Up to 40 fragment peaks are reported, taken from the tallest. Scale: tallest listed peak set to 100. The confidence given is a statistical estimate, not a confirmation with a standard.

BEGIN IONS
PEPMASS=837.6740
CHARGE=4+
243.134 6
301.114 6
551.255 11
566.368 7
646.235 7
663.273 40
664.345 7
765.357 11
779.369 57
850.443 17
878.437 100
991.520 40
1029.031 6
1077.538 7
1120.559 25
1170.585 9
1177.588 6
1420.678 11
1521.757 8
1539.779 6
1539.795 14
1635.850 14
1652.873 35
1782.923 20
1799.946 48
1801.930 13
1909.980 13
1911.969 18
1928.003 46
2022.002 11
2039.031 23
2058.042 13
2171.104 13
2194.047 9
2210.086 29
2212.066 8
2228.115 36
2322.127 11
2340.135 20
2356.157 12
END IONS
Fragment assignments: none made
Proposed peptide: unassigned

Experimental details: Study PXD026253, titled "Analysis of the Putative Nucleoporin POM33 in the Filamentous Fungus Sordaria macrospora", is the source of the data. The sample derives from Sordaria macrospora. Conditions of this sample: material: mycelium; medium: biomalt maize medium (BMM), liquid; time: 3 days growth; extract: anti-TagRFP-T pulldown, in-gel tryptic digest. Peptides were generated by digestion with trypsin. Recorded on Q Exactive HF. The software merged each recognised isotope cluster into one peak at charge 1.